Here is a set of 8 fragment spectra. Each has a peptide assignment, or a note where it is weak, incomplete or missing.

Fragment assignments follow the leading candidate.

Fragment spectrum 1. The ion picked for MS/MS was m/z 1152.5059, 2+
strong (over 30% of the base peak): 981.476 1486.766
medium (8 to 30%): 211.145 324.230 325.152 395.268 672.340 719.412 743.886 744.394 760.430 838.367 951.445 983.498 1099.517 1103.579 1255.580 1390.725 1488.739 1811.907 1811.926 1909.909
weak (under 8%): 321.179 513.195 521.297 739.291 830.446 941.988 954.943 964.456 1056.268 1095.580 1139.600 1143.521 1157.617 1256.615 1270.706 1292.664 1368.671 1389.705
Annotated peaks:
y3+ 321.179
y5+ 521.297
y8+ 760.430
y11+ 1099.517
y13+ 1255.580
y14+ 1368.671
y13-H3PO4+ 1157.617
y14-H3PO4+ 1270.706
b6-H3PO4+ 513.195
b8-H3PO4+ 739.291
b9-H3PO4+ 838.367
b10-H3PO4+ 951.445
p-H2O++ 1143.521
Peptide: AEGDGT[Phospho]PEVLGVATS[Phospho]PAASLSSK - 80%; or AEGDGT[Phospho]PEVLGVAT[Phospho]SPAASLSSK - 5%
Observed mass: 2302.997 Da

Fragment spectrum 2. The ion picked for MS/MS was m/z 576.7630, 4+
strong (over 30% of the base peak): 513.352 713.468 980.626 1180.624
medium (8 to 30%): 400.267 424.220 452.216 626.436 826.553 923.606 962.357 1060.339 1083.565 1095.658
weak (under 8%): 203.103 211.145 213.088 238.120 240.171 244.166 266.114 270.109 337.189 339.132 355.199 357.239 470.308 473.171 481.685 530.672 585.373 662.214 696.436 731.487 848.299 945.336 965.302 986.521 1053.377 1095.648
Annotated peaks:
y2+ 244.166
y3+ 400.267
y4+ 513.352
y5+ 626.436
y6+ 713.468
y6++ 357.239
y7+ 826.553
y8+ 923.606
y9+ 980.626
y10+ 1095.648
y6-NH3+ 696.436
b2-H2O+ 213.088
b9-H2O+ 1060.339
b9-H2O++ 530.672
a2+ 203.103
internal PI 211.145
internal DGP 270.109
internal GPIS 355.199
internal SLIR 470.308
Peptide: ETADS[Phospho]HENNMDGPISLIRPK - 60%; or ET[Phospho]ADSHENNMDGPISLIRPK - 30%
Observed mass: 2303.023 Da

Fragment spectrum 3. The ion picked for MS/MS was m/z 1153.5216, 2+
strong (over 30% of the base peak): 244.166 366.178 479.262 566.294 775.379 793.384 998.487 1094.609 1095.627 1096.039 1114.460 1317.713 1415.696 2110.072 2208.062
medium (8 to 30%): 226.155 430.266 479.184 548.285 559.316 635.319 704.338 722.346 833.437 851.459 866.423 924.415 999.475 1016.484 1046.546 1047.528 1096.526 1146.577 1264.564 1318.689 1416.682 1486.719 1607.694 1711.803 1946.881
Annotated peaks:
y2+ 244.166
y4+ 430.266
y10+ 1094.609
y14+ 1486.719
b3+ 366.178
b4+ 479.262
b5+ 566.294
y2-H2O+ 226.155
y13-H3PO4+ 1317.713
b5-H2O+ 548.285
b6-H2O+ 635.319
b7-H3PO4+ 722.346
b8-H3PO4+ 793.384
b11-H3PO4+ 1114.460
Peptide: IDHLSSS[Phospho]APGS[Phospho]PPDLLESVPK - 60%; or IDHLSS[Phospho]SAPGS[Phospho]PPDLLESVPK - 20%
Observed mass: 2305.029 Da

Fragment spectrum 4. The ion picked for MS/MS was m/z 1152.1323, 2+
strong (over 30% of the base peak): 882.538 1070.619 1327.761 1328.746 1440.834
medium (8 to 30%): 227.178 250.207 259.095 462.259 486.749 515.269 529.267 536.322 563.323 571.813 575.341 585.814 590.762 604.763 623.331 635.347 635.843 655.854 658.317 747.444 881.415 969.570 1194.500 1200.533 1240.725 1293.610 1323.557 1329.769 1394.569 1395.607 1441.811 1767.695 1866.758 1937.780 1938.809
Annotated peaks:
y4+ 462.259
y5+ 575.341
y8+ 882.538
y9+ 969.570
y10+ 1070.619
y12+ 1240.725
y13+ 1327.761
y14+ 1440.834
b2+ 227.178
Peptide: LIASS[Phospho]PTLISGITSPPLLDSIK - 70%; or LIAS[Phospho]SPTLISGITSPPLLDSIK - 15%; or LIASSPT[Phospho]LISGITSPPLLDSIK - 5%
Observed mass: 2302.250 Da

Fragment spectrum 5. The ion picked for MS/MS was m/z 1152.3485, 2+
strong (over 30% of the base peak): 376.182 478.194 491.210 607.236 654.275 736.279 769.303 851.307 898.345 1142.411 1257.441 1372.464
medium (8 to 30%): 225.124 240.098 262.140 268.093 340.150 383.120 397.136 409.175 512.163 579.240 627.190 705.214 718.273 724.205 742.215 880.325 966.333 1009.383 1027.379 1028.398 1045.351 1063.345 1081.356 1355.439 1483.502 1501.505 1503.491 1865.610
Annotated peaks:
y2+ 262.140
y3+ 376.182
y4+ 491.210
y5+ 654.275
y6+ 769.303
y7+ 898.345
y8+ 1027.379
y9+ 1142.411
y10+ 1257.441
y11+ 1372.464
y12+ 1501.505
b2+ 225.124
b3+ 340.150
y7-H2O+ 880.325
y8-H2O+ 1009.383
y11-NH3+ 1355.439
y12-H2O+ 1483.502
b4-H3PO4+ 409.175
b6-H3PO4+ 705.214
Peptide: [Gln->pyro-Glu]-QIDS[Phospho]S[Phospho]EEDDDEEDYDNDK - 99%
Calculated monoisotopic mass: 2302.6836 Da
Precursor mass error: -0.5 ppm
Observed mass: 2302.682 Da

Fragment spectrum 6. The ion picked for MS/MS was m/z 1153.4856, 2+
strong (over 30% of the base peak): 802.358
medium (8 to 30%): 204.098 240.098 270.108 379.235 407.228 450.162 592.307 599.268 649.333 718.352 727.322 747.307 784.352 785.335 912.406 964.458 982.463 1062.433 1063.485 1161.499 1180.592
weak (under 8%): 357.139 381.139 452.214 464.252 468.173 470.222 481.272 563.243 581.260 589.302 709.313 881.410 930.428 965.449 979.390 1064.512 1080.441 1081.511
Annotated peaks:
y2+ 204.098
y8+ 802.358
y9+ 930.428
b7+ 747.307
y8-H2O+ 784.352
y8-NH3+ 785.335
y9-H2O+ 912.406
b4-H3PO4+ 407.228
b5-H3PO4+ 464.252
b6-H3PO4+ 592.307
b7-H3PO4+ 649.333
b9-H3PO4+ 979.390
b10-H3PO4+ 1080.441
internal PGD 270.108
internal PGDS 357.139
internal PGDSL 470.222
internal PGDSLE 599.268
Peptide: [Gln->pyro-Glu]-QLS[Phospho]LGQGS[Phospho]YTVVQPGDSLEQG - 70%; or [Gln->pyro-Glu]-QLS[Phospho]LGQGSY[Phospho]TVVQPGDSLEQG - 10%; or [Gln->pyro-Glu]-QLS[Phospho]LGQGSYT[Phospho]VVQPGDSLEQG - 5%
Observed mass: 2304.957 Da

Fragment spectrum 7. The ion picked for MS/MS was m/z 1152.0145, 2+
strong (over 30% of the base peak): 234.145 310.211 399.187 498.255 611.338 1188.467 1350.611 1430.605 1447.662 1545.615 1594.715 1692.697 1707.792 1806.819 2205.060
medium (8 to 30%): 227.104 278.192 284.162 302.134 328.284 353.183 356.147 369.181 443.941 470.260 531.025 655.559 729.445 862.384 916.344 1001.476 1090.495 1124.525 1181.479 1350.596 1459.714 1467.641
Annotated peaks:
y2+ 234.145
y10+ 1188.467
y12+ 1430.605
y13+ 1545.615
y14+ 1692.697
b3+ 302.134
b4+ 399.187
b5+ 498.255
b6+ 611.338
y8-H3PO4+ 862.384
y10-H3PO4+ 1090.495
y13-H3PO4+ 1447.662
y14-H3PO4+ 1594.715
y15-H3PO4+ 1707.792
a5+ 470.260
internal SPV 284.162
internal PVI 310.211
Peptide: VDSPVIFDLEDLDS[Phospho]ETDVSK - 50%; or VDSPVIFDLEDLDSET[Phospho]DVSK - 35%
Observed mass: 2302.014 Da

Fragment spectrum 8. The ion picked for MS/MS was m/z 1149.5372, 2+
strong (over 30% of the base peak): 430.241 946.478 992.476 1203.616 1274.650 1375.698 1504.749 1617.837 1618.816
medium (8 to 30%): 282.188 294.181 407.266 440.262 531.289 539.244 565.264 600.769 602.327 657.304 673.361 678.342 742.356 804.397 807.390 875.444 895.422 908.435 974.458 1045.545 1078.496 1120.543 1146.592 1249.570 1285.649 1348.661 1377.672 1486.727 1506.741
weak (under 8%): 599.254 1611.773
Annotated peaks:
y4+ 430.241
y5+ 531.289
y6+ 602.327
y7+ 673.361
y8+ 804.397
y9+ 875.444
y10+ 946.478
y11+ 1045.545
y12+ 1146.592
y13+ 1203.616
y14+ 1274.650
y15+ 1375.698
y16+ 1504.749
y17+ 1617.837
y16-H2O+ 1486.727
Peptide: TDTS[Phospho]PVLETAGTVAAMAATPSAR - 75%; or TDT[Phospho]SPVLETAGTVAAMAATPSAR - 15%; or T[Phospho]DTSPVLETAGTVAAMAATPSAR - 10%
Observed mass: 2297.060 Da

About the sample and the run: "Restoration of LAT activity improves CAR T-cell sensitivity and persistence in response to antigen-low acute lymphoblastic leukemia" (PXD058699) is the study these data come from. The material is from Homo sapiens. The digestion used trypsin. Instrument = Q Exactive HF-X. Fragment m/z values are singly charged equivalents where a charge could be assigned, and as recorded otherwise.